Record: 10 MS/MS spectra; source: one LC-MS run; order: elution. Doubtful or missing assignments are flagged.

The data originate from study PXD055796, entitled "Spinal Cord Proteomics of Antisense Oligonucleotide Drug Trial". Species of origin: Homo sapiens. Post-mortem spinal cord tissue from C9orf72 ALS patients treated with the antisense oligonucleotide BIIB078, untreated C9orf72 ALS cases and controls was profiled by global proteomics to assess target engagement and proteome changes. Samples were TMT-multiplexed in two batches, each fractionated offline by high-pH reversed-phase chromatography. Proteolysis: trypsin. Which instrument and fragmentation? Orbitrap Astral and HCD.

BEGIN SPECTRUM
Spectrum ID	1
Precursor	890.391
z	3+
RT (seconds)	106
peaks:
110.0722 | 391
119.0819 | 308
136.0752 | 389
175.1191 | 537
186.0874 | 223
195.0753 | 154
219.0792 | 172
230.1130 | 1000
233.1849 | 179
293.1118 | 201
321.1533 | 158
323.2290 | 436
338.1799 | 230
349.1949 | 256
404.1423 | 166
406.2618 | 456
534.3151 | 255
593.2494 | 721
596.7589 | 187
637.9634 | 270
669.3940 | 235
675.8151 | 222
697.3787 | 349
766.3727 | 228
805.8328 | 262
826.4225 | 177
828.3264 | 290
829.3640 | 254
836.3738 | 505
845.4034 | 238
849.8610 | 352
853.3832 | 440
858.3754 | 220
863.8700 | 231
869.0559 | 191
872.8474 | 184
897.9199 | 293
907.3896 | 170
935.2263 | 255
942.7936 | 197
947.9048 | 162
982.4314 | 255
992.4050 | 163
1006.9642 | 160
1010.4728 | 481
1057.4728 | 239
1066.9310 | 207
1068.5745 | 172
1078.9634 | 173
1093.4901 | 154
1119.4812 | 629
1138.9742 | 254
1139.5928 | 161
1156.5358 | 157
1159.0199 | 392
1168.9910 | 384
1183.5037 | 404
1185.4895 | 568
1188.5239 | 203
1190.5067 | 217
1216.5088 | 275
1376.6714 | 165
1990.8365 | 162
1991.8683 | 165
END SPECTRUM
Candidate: [+304.2071]-TQYEAM[+15.9949]ASSNM[+15.9949]HEAEEWYR 0.99
Intensity explained: 26%
Assignments: 175.1191 is y1; 338.1799 is y2; 853.3832 is y6; 982.4314 is y7; 1119.4812 is y8; 406.2618 is b1; 534.3151 is b2; 697.3787 is b3; 826.4225 is b4; 321.1533 is y2-NH3; 669.3940 is a3; 869.0559 is parent-CH4SO³⁺; 110.0722 is Imm-H; 136.0752 is Imm-Y

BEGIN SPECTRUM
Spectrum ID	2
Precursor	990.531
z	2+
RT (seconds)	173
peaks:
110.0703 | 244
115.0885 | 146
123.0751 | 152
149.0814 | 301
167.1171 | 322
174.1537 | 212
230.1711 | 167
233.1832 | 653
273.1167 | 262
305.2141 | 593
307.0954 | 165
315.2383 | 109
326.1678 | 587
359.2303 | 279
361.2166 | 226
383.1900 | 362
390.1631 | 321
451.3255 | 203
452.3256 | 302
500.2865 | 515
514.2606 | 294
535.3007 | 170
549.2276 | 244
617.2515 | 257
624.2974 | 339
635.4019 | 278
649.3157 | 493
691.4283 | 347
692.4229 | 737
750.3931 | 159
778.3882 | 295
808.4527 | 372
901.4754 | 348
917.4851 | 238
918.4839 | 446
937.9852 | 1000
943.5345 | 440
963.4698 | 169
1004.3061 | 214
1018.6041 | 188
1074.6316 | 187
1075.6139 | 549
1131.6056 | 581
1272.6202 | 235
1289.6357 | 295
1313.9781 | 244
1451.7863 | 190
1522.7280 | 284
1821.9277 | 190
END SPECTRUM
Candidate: [+304.2071]-SGAEEQGPIDGPSK[+304.2071] 0.90
Intensity explained: 19%
Assignments: 451.3255 is y1; 635.4019 is y3; 692.4229 is y4; 778.3882 is b5; 963.4698 is b7; 500.2865 is y7-H2O²⁺; 750.3931 is a5; 305.2141 is tag ion

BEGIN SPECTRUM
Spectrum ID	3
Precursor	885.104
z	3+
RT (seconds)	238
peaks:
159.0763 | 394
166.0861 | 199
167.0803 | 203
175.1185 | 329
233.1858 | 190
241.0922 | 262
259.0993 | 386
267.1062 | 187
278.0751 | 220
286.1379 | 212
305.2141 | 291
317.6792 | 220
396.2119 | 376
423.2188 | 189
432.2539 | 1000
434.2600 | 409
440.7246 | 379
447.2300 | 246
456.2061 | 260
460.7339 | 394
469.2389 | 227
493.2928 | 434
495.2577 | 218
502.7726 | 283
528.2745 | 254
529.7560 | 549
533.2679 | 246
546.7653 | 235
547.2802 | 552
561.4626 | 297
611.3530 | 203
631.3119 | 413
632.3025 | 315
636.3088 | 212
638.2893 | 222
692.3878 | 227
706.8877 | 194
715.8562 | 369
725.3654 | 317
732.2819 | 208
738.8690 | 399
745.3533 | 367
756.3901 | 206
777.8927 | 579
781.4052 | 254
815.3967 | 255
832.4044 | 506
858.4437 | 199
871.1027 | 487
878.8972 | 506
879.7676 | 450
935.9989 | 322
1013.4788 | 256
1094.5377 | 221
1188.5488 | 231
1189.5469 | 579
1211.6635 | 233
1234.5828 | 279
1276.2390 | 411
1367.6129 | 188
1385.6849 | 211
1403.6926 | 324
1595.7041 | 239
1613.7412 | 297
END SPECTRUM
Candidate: [+304.2071]-STGTETGSNINVNSELNPSTGNR 0.90
Intensity explained: 12%
Assignments: 175.1185 is y1; 447.2300 is y4; 631.3119 is y6; 745.3533 is y7; 858.4437 is y8; 1188.5488 is y11; 493.2928 is b2; 305.2141 is tag ion

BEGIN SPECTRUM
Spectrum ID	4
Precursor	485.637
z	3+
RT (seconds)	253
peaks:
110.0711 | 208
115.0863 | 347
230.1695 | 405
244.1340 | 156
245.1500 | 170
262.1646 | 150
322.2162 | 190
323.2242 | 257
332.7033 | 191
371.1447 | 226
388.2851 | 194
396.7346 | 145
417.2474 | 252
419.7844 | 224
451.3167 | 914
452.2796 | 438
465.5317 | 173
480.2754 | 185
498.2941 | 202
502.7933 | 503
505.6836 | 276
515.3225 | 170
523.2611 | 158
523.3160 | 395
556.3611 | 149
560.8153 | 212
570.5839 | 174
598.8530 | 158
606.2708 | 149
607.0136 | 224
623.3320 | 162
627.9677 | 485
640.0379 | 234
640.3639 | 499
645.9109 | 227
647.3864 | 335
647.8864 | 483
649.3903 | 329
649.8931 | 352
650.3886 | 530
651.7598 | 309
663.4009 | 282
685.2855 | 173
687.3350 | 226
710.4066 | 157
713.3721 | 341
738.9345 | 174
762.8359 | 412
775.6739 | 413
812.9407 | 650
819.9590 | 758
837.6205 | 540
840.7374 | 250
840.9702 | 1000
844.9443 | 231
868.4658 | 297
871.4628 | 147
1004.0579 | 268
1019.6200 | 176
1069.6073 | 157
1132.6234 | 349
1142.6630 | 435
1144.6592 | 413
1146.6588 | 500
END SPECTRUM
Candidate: [+304.2071]-FAIRPDK[+304.2071] 0.90
Intensity explained: 13%
Assignments: 451.3167 is y1; 663.4009 is y3; 452.2796 is b1; 523.3160 is b2; 502.7933 is b6²⁺

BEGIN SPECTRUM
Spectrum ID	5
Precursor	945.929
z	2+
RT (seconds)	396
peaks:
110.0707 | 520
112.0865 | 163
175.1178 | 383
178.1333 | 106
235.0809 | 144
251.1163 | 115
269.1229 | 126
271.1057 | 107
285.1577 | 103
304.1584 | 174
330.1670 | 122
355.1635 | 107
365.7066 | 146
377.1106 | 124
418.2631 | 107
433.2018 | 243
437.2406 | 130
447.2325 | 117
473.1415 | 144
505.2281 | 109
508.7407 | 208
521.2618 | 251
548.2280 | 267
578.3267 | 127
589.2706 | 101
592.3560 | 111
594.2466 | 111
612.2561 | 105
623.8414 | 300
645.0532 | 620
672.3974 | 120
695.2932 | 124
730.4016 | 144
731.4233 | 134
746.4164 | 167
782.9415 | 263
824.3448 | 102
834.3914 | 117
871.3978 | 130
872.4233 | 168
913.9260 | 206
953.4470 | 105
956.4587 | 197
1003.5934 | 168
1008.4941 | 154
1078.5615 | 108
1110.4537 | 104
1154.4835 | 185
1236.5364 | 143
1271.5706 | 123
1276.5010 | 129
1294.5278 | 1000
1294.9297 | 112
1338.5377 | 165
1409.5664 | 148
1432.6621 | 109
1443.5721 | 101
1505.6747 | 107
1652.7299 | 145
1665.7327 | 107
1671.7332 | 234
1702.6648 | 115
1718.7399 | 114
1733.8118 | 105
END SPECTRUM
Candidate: [+304.2071]-LDGM[+15.9949]GC[+57.0215]LEFDEER 0.90
Intensity explained: 28%
Assignments: 175.1178 is y1; 304.1584 is y2; 433.2018 is y3; 548.2280 is y4; 695.2932 is y5; 824.3448 is y6; 1154.4835 is y9; 1294.5278 is y11-CH4SO; 730.4016 is b5-CH4SO; 1652.7299 is b12-CH4SO; 913.9260 is parent-CH4SO²⁺; 112.0865 is Imm-R-NH3

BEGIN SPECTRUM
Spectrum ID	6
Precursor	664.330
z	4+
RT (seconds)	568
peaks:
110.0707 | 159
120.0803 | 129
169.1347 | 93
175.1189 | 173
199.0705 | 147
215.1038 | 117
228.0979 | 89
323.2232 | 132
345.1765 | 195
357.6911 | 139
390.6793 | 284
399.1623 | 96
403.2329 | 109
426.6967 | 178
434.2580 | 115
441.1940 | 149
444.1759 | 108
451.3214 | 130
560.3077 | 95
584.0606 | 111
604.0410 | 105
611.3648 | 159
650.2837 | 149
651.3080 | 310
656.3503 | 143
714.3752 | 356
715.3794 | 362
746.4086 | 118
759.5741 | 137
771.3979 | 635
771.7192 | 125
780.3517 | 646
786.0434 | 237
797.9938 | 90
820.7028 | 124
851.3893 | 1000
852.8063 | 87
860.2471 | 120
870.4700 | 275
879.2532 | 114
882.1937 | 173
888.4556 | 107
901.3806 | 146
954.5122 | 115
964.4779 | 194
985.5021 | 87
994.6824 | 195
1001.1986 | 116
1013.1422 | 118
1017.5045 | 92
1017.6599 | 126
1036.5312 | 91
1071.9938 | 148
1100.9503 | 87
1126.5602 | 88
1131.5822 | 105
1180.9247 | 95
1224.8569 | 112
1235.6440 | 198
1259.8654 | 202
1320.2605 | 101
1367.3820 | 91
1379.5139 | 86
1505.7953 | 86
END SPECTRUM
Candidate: [+304.2071]-EGC[+57.0215]EAIVDTGTSLM[+15.9949]VGPVDEVR 0.99
Intensity explained: 37%
Assignments: 175.1189 is y1; 403.2329 is y3; 714.3752 is y6; 357.6911 is y6²⁺; 771.3979 is y7; 870.4700 is y8; 1017.5045 is y9; 434.2580 is b1; 651.3080 is b3; 780.3517 is b4; 851.3893 is b5; 964.4779 is b6

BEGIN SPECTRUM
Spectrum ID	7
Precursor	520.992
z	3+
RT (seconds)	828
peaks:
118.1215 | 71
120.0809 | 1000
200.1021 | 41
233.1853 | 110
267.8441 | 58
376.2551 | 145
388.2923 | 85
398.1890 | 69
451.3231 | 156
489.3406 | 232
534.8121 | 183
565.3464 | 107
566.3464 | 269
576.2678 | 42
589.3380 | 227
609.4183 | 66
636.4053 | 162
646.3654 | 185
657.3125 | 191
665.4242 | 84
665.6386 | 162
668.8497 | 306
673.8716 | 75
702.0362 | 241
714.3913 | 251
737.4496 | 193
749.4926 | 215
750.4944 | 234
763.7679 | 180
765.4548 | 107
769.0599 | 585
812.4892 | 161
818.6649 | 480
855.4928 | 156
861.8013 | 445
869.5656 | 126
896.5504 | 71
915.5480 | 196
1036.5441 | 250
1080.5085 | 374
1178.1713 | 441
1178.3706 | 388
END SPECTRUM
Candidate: [+304.2071]-AIFLFVDK[+304.2071] 0.99
Intensity explained: 27%
Assignments: 451.3231 is y1; 566.3464 is y2; 665.4242 is y3; 812.4892 is y4; 376.2551 is b1; 489.3406 is b2; 636.4053 is b3; 749.4926 is b4; 896.5504 is b5; 120.0809 is Imm-F

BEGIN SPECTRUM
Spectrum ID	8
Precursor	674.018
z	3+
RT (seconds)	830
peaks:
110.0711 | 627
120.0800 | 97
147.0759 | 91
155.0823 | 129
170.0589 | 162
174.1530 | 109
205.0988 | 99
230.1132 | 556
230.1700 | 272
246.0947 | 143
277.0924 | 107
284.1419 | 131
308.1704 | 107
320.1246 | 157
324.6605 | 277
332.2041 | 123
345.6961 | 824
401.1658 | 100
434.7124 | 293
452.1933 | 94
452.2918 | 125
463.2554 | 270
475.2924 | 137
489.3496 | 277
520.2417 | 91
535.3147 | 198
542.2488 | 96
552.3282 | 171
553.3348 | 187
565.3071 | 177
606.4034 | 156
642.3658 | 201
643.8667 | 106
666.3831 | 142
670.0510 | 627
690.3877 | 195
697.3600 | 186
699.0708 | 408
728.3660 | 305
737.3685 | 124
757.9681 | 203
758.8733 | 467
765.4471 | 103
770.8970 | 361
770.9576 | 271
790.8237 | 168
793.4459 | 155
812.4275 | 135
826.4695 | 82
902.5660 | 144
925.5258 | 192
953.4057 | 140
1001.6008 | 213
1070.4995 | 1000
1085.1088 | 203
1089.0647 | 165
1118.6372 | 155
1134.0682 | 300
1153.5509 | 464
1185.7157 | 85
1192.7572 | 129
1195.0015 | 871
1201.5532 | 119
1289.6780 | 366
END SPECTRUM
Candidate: [+304.2071]-FTHLFWFGDLNYR 0.95
Intensity explained: 26%
Assignments: 565.3071 is y4; 737.3685 is y6; 1070.4995 is y8; 452.2918 is b1; 553.3348 is b2; 690.3877 is b3; 345.6961 is b3²⁺; 728.3660 is b9²⁺; 535.3147 is b2-H2O; 320.1246 is internal FGD; 110.0711 is Imm-H; 120.0800 is Imm-F

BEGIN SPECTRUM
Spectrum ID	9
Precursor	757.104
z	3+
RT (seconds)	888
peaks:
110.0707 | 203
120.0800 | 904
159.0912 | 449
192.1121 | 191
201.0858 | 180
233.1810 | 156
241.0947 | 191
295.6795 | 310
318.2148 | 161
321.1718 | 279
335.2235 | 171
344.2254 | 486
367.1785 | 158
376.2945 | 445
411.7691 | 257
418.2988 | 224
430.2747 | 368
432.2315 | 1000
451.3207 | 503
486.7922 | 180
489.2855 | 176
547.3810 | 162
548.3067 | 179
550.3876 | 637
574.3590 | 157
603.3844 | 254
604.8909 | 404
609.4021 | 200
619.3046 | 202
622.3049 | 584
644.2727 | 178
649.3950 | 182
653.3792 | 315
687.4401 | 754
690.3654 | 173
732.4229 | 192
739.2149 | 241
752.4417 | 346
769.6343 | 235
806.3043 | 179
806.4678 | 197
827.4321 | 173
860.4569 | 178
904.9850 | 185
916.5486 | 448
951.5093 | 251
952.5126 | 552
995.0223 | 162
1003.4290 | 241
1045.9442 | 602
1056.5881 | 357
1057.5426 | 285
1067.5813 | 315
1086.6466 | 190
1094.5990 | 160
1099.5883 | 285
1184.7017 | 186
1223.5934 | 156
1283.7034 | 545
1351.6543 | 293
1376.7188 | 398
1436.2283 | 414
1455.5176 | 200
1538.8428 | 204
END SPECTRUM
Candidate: [+304.2071]-VNFSEAFIAWIHVK[+304.2071] 0.90
Intensity explained: 30%
Assignments: 451.3207 is y1; 550.3876 is y2; 687.4401 is y3; 344.2254 is y3²⁺; 952.5126 is b6; 1099.5883 is b7; 1283.7034 is b9; 860.4569 is b12²⁺; 376.2945 is a1; 110.0707 is Imm-H; 120.0800 is Imm-F; 159.0912 is Imm-W

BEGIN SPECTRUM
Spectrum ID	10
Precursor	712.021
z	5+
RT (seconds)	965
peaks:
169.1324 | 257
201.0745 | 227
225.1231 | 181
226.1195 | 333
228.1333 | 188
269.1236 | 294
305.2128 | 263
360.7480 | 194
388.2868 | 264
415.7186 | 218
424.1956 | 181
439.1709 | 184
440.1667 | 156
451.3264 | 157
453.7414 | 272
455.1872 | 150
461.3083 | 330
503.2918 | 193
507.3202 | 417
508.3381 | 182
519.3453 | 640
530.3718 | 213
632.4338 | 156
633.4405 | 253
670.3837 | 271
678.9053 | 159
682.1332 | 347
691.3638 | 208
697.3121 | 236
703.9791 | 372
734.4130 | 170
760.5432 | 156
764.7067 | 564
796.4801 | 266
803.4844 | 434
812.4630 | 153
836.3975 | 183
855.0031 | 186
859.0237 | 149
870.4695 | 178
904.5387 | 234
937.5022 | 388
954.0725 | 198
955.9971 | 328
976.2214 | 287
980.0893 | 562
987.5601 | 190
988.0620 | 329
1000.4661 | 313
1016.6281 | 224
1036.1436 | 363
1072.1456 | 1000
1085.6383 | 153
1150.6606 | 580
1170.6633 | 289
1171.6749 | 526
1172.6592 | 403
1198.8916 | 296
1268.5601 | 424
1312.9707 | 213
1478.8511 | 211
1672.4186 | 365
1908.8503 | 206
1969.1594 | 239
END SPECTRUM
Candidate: [+304.2071]-TILQASLPQNDIEILK[+304.2071]PVNMLLSIQR 0.60
Assignments: 503.2918 is y4; 1170.6633 is y10; 1036.1436 is y15²⁺; 1150.6606 is y17²⁺; 519.3453 is b2; 632.4338 is b3; 305.2128 is tag ion